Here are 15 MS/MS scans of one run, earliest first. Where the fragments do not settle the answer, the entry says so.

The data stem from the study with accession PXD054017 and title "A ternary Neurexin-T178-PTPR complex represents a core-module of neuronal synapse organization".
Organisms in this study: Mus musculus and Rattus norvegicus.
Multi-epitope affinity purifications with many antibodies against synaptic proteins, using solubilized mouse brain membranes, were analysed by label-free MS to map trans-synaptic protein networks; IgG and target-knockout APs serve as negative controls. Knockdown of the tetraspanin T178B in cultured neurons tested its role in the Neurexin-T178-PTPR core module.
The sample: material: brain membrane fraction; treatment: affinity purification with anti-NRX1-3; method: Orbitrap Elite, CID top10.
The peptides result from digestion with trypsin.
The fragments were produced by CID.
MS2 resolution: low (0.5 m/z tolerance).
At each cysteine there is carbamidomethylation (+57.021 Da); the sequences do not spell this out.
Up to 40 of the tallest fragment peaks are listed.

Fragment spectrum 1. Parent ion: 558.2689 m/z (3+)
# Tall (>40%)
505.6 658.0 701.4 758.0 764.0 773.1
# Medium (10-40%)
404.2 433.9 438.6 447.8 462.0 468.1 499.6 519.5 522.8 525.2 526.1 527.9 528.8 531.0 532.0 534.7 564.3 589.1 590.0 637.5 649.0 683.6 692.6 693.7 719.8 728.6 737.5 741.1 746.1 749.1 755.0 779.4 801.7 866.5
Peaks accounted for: 564.3 = y5; 692.6 = y6 +Q; 779.4 = y7 +S; 866.5 = y8 +S; 433.9 = y8^2; 658.0 = y12^2; 701.4 = y13^2 +S; 758.0 = y14^2 +L; 801.7 = y15^2 +S; 404.2 = b8^2; 447.8 = b9^2 +S; 764.0 = b15^2; 755.0 = b15-H2O^2; 693.7 = y6 M+1
Best match: ASLSHSSHSSQS(+27.99)SSKK, probability 0.25; or ASLSHSSHSSQSS(+27.99)SKK, probability 0.25; or ASLSHSSHSSQSSS(+27.99)KK, probability 0.25; or ASLSHSSHSSQSSSK(+27.99)K, probability 0.10
Neutral mass: 1671.785 Da

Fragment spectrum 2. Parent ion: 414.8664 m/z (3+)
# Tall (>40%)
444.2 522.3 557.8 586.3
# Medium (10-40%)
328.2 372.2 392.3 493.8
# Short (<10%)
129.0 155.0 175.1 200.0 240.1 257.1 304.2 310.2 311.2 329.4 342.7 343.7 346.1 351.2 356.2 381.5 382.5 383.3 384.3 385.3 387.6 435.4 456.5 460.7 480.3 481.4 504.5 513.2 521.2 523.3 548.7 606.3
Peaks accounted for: 606.3 = y5; 372.2 = y6^2 +H; 444.2 = y8^2 +GS; 493.8 = y9^2 +V; 522.3 = y10^2 +G; 557.8 = y11^2 +A; 586.3 = y12^2 +G; 129.0 = b2 +AG; 200.0 = b3 +A; 257.1 = b4 +G; 356.2 = b5 +V; 328.2 = a5
Best match: AGAGVGSHS(+27.99)STQR, probability 0.35; or AGAGVGSHSS(+27.99)TQR, probability 0.35; or AGAGVGSHSST(+27.99)QR, probability 0.15
Neutral mass: 1241.577 Da

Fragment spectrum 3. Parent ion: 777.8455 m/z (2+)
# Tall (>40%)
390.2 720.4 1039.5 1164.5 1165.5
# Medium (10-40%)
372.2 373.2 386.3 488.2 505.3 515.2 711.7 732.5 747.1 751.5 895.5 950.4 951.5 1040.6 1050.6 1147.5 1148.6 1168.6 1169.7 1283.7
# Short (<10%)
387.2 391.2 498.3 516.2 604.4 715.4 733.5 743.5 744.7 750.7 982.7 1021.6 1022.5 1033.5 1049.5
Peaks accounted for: 390.2 = y3 +QSR; 505.3 = y4 +D; 604.4 = y5 +V; 732.5 = y6 +Q; 895.5 = y7 +Y; 982.7 = y8 +S; 1039.5 = y9 +G; 1168.6 = y10 +E; 1283.7 = y11 +D; 720.4 = y12^2 +R; 516.2 = b4; 1050.6 = b9; 1165.5 = b10 +D; 372.2 = y3-H2O; 715.4 = y6-NH3; 1021.6 = y9-H2O; 498.3 = b4-H2O; 1033.5 = b9-NH3; 1147.5 = b10-H2O; 488.2 = a4 or y4-NH3; 1022.5 = y9-NH3 or a9; 391.2 = y3 M+1; 733.5 = y6 M+1; 1040.6 = y9 M+1; 1169.7 = y10 M+1
Best match: N(+0.98)RDEGSYQVDQSR, probability 0.99
Chemical formula: C61H95N21O27
Theoretical neutral mass: 1553.6706 Da
Neutral mass: 1553.676 Da

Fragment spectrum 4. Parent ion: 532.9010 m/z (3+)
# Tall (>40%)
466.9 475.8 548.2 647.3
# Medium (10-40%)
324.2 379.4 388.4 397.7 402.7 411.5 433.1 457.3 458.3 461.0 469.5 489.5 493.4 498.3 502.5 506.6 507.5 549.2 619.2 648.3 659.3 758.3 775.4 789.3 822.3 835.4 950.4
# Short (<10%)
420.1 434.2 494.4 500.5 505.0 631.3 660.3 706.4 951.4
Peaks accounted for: 433.1 = y3 +ET(+27.99)R; 548.2 = y4 +D; 647.3 = y5 +V; 324.2 = y5^2; 775.4 = y6 +Q; 388.4 = y6^2; 659.3 = b6; 822.3 = b7 +Y; 950.4 = b8 +Q; 475.8 = b8^2; 758.3 = y6-NH3; 402.7 = b7-H2O^2; 466.9 = b8-H2O^2; 549.2 = y4 M+1; 648.3 = y5 M+1; 660.3 = b6 M+1; 951.4 = b8 M+1
Best match: NRDEGSYQVDET(+27.99)R, probability 0.40
Neutral mass: 1595.681 Da

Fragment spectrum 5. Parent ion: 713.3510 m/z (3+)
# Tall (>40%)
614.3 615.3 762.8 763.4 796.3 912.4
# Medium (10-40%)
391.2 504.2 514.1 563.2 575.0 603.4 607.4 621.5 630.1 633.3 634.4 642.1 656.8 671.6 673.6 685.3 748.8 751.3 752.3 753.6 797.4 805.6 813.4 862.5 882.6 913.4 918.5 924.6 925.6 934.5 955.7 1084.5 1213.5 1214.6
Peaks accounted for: 614.3 = y6; 685.3 = y7 +A; 813.4 = y8 +Q; 630.1 = y12^2; 762.8 = b15^2; 862.5 = b9-H2O; 751.3 = b8 or y14^2
Best match: GPASEPVLT(+27.99)QTSEQAPSSAPR, probability 0.20; or GPASEPVLTQTS(+27.99)EQAPSSAPR, probability 0.10
Neutral mass: 2137.031 Da

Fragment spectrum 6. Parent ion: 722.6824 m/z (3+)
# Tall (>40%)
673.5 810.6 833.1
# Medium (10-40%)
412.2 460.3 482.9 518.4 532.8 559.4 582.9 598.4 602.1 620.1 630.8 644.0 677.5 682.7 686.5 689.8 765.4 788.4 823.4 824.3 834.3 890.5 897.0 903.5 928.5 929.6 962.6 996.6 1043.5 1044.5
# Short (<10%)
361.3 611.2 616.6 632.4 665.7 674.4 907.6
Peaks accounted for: 361.3 = y3 +VSR; 460.3 = y4 +V; 559.4 = y5 +V; 673.5 = y6 +N; 810.6 = y7 +H; 996.6 = y8 +W; 620.1 = y10^2 +NQ; 677.5 = y11^2 +D; 833.1 = y14^2 +PVN(+0.98); 897.0 = y15^2 +K; 928.5 = b9; 903.5 = b16^2; 674.4 = y6 M+1
Best match: GNSDKPVN(+0.98)DNQWHNVVVSR, probability 0.75; or GNSDKPVNDN(+0.98)QWHNVVVSR, probability 0.10; or GNSDKPVNDNQ(+0.98)WHNVVVSR, probability 0.05
Neutral mass: 2165.025 Da

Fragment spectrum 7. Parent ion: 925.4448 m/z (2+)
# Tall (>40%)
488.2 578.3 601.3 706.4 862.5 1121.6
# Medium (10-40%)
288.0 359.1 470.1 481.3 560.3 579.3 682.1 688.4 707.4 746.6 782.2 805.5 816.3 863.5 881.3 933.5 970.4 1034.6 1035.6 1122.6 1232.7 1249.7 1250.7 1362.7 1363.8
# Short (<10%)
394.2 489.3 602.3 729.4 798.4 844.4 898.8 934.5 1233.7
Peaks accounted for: 394.2 = y3 +CSK; 481.3 = y4 +S; 578.3 = y5 +P; 706.4 = y6 +K; 805.5 = y7 +V; 862.5 = y8 +G; 933.5 = y9 +A; 1034.6 = y10 +T; 1121.6 = y11 +S; 1249.7 = y12 +Q; 1362.7 = y13 +I; 682.1 = y13^2; 746.6 = y14^2 +E; 782.2 = y15^2 +A; 288.0 = b2 +(+27.99)-QM; 359.1 = b3 +A; 488.2 = b4 +E; 601.3 = b5 +I; 729.4 = b6 +Q; 816.3 = b7 +S; 560.3 = y5-H2O; 688.4 = y6-H2O; 1232.7 = y12-NH3; 470.1 = b4-H2O; 798.4 = b7-H2O; 970.4 = b9-H2O; 489.3 = b4 M+1; 579.3 = y5 M+1; 602.3 = b5 M+1; 707.4 = y6 M+1; 863.5 = y8 M+1; 934.5 = y9 M+1; 1035.6 = y10 M+1; 1122.6 = y11 M+1; 1233.7 = y12-NH3 M+1; 1250.7 = y12 M+1; 1363.8 = y13 M+1
Best match: (+27.99)-QMAEIQSTAGVKPSCSK, probability 0.90
Chemical formula: C75H128N22O28S2
Theoretical neutral mass: 1848.8710 Da
From protein: Neurexin-1 (Nrxn1, Q9CS84)
Organism: Mus musculus
Neutral mass: 1848.875 Da

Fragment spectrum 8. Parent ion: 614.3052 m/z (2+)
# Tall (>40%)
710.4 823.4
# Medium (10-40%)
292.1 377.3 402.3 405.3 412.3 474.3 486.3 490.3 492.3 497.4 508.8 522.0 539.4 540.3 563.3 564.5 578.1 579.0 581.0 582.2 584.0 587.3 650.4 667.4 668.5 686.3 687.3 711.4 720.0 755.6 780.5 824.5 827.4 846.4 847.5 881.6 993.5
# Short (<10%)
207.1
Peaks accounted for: 492.3 = y4; 563.3 = y5 +A; 710.4 = y6 +M(+15.99); 823.4 = y7 +L; 412.3 = y7^2; 993.5 = y9 +GI; 497.4 = y9^2; 579.0 = y10^2 +Y; 292.1 = b3 +AYG; 405.3 = b4 +I; 207.1 = a2; 377.3 = a4; 490.3 = a5; 564.5 = y5 M+1; 711.4 = y6 M+1; 824.5 = y7 M+1
Best match: AYGILM(+15.99)AT(+27.99)TSR, probability 0.60; or AYGILM(+15.99)ATTS(+27.99)R, probability 0.20; or AYGILM(+15.99)ATT(+27.99)SR, probability 0.10
Neutral mass: 1226.596 Da

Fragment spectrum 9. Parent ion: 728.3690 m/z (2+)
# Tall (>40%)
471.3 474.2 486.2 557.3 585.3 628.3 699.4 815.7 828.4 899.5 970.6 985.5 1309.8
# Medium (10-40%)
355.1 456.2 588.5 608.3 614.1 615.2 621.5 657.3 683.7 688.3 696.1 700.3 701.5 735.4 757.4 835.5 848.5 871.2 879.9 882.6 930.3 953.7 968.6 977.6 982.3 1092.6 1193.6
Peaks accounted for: 471.3 = y4; 585.3 = y5 +N; 699.4 = y6 +N; 828.4 = y7 +E; 899.5 = y8 +A; 970.6 = y9 +A; 608.3 = y11^2 +NM; 355.1 = b3 +(+27.99)-VLN; 486.2 = b4 +M; 557.3 = b5 +A; 628.3 = b6 +A; 757.4 = b7 +E; 985.5 = b9 +NN; 1309.8 = b12 +PNI; 700.3 = y6 M+1
Best match: (+27.99)-VLNMAAENNPNIK, probability 0.90
Chemical formula: C61H102N18O21S
Theoretical neutral mass: 1454.7188 Da
Neutral mass: 1454.723 Da

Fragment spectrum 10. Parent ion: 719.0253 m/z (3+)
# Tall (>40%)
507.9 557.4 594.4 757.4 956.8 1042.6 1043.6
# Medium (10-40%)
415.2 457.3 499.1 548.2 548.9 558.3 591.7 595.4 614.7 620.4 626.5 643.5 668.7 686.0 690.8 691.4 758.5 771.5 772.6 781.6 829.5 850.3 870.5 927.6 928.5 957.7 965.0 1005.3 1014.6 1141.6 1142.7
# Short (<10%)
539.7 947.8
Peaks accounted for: 594.4 = y5; 757.4 = y6 +Y; 870.5 = y7 +L; 927.6 = y8 +G; 1042.6 = y9 +S(+27.99); 1141.6 = y10 +V; 850.3 = y15^2; 956.8 = y17^2 +GR; 457.3 = b4; 829.5 = b7 +PFQ; 415.2 = b7^2; 1014.6 = b9 +GQ; 507.9 = b9^2; 557.4 = b10^2 +V; 614.7 = b11^2 +S(+27.99); 643.5 = b12^2 +G; 781.6 = b14^2 +LY; 1005.3 = b18^2; 626.5 = y11-H2O^2; 595.4 = y5 M+1; 758.5 = y6 M+1; 928.5 = y8 M+1; 1043.6 = y9 M+1; 1142.7 = y10 M+1
Best match: DQGRPFQGQVS(+27.99)GLYYNGLK, probability 0.90
Chemical formula: C96H143N27O30
Theoretical neutral mass: 2154.0494 Da
Neutral mass: 2154.054 Da

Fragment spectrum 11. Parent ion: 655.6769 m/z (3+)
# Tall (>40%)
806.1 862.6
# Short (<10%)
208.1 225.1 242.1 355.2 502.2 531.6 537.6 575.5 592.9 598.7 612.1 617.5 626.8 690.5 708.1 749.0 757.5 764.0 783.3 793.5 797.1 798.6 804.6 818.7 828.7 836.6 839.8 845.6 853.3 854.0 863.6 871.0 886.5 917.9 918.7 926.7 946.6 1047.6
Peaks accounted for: 617.5 = y5; 1047.6 = y9; 708.1 = y12^2 +VMH; 757.5 = y13^2 +V; 806.1 = y14^2 +P; 862.6 = y15^2 +L; 926.7 = y16^2 +Q; 242.1 = b2 +IQ; 355.2 = b3 +L; 797.1 = y14-H2O^2; 225.1 = b2-NH3
Best match: IQLPVVMHTEAEDVS(+27.99)LR, probability 0.85
Chemical formula: C85H141N23O28S
Theoretical neutral mass: 1964.0037 Da
Neutral mass: 1964.009 Da

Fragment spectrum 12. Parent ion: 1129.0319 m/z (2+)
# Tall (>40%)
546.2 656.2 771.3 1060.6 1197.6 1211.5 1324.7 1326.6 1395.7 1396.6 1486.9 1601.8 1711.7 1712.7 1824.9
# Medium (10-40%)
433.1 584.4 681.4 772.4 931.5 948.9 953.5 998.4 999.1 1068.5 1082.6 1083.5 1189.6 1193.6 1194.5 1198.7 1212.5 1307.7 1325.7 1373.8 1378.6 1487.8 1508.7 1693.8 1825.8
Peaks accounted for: 433.1 = y4; 546.2 = y5 +I; 931.5 = y9; 1060.6 = y10 +E; 1189.6 = y11 +E; 1373.8 = y13 +AI; 1486.9 = y14 +I; 1601.8 = y15 +D; 948.9 = y18^2 +GTD(+21.98); 998.4 = y19^2 +V; 656.2 = b6; 771.3 = b7 +D; 1068.5 = b10 +IAI; 1197.6 = b11 +E; 1326.6 = b12 +E; 1711.7 = b16; 1824.9 = b17 +I; 1693.8 = b16-H2O; 772.4 = b7 M+1; 1198.7 = b11 M+1; 1487.8 = y14 M+1; 1712.7 = b16 M+1; 1825.8 = b17 M+1
Best match: FNVGTDDIAIEESNAIINDGK with a sodium ion in place of a proton (+21.982 Da); the site is not settled, probability 0.90
Neutral mass: 2256.049 Da

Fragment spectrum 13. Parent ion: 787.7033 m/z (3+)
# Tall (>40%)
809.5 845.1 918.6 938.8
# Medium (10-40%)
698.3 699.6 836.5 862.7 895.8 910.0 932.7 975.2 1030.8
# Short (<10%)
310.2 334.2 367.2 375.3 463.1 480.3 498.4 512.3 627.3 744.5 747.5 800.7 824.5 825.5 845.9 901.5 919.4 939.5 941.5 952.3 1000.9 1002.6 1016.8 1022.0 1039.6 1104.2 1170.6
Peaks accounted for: 375.3 = y3 +TVR; 512.3 = y4 +H; 698.3 = y5 +W; 941.5 = y7 +NE; 1170.6 = y9 +ND; 699.6 = y11^2 +NL; 809.5 = y13^2 +GY; 845.1 = y14^2 +A; 918.6 = y15^2 +F; 975.2 = y16^2 +L; 1104.2 = y18^2 +ET(+27.99); 744.5 = b7; 1030.8 = y17-H2O^2; 800.7 = y13-H2O^2 or y13-NH3^2
Best match: GPET(+27.99)LFAGYNLNDNEWHTVR, probability 0.60; or (+27.99)-GPETLFAGYNLNDNEWHTVR, probability 0.20
Neutral mass: 2360.088 Da

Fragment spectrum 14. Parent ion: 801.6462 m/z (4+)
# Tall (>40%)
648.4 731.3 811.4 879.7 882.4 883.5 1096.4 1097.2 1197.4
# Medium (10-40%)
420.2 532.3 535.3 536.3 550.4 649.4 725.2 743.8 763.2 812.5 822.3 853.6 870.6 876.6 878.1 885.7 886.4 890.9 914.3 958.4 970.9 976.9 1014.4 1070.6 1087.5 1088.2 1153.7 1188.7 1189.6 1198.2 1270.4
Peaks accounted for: 420.2 = y3 +LCK; 535.3 = y4 +D; 648.4 = y5 +I; 811.4 = y6 +Y; 882.4 = y7 +A; 1070.6 = y9 +GM; 885.7 = y23^3; 976.9 = y26^3 +SSV; 1014.4 = y27^3 +L; 550.4 = b5; 886.4 = b16^2; 1096.4 = b20^2; 1197.4 = b22^2 +MA; 532.3 = b5-H2O; 649.4 = y5 M+1; 812.5 = y6 M+1; 883.5 = y7 M+1
Best match: YLSSVPS(+27.99)NFIGHLQSLTFNGMAYIDLCK, probability 0.20; or YLSSVPSNFIGHLQS(+27.99)LTFNGMAYIDLCK, probability 0.10
Neutral mass: 3202.556 Da

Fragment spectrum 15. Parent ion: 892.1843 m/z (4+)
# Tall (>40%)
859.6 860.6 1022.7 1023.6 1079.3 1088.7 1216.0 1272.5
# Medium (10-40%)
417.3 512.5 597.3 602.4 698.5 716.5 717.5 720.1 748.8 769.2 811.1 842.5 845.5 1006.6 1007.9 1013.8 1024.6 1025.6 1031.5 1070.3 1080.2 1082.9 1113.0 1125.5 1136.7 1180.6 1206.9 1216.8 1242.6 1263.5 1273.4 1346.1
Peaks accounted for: 417.3 = y3 +IER; 602.4 = y5 +GQ; 716.5 = y6 +N; 1023.6 = y8 +FC; 512.5 = y8^2; 1136.7 = y9 +L; 1022.7 = b19^2; 1079.3 = b20^2 +I; 1216.0 = b23^2 +SDA; 1272.5 = b24^2 +L; 1346.1 = b25^2 +F; 698.5 = y6-H2O; 1006.6 = y8-NH3; 845.5 = b8-H2O; 1031.5 = b10-H2O; 1013.8 = b19-H2O^2; 1070.3 = b20-H2O^2; 1206.9 = b23-H2O^2; 1263.5 = b24-H2O^2; 1024.6 = y8 M+1
Best match: EGFQGCLASVDLN(+0.98)GRLPDLISDALFCNGQIER, probability 0.60; or EGFQGCLASVDLNGR(+0.98)LPDLISDALFCNGQIER, probability 0.10
Neutral mass: 3564.708 Da